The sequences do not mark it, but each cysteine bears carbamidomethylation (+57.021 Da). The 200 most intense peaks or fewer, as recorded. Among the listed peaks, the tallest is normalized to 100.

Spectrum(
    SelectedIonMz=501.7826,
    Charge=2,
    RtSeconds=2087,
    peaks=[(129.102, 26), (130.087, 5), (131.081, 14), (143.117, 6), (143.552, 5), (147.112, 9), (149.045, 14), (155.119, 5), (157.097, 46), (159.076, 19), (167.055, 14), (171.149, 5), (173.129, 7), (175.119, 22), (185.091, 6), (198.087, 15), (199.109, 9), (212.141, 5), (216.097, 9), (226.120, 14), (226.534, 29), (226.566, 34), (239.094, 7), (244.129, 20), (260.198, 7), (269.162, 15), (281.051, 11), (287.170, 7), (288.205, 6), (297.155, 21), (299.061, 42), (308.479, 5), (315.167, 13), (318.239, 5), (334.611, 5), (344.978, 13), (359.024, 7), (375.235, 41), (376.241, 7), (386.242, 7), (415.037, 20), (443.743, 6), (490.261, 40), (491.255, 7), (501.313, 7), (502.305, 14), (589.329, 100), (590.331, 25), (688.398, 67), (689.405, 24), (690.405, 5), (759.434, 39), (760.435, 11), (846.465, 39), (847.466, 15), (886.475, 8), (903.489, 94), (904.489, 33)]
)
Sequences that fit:
1. VGSAVVDSLR, confident
Modified residues: none; Formula: C42H75N13O15; Calculated monoisotopic mass: 1001.5506 Da; Precursor mass error: +0.1 ppm; Cleavages seen: 9 of 9; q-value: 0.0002; Order not shown by the fragments: none
Matched peaks:
- a2, 129.102
- SA-CO internal, 131.081
- b2, 157.097
- SA internal, 159.076
- y1, 175.119
- GSA-H2O internal, 198.087
- GSA internal, 216.097
- b3-H2O, 226.120
- b3, 244.129
- a4, 287.170
- y2, 288.205
- b4-H2O, 297.155
- b4, 315.167
- y3, 375.235
- y3 13C, 376.241
- y4, 490.261
- y5, 589.329
- y5 13C, 590.331
- y6, 688.398
- y6 13C, 689.405
- y6 13C2, 690.405
- y7, 759.434
- y7 13C, 760.435
- y8, 846.465
- y8 13C, 847.466
- y9, 903.489
- y9 13C, 904.489

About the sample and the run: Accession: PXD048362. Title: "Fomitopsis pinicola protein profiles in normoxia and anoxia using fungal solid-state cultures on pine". The sample analysed here came from Fomitopsis pinicola. The sample was digested using trypsin. Instrument of acquisition: Orbitrap Exploris 480.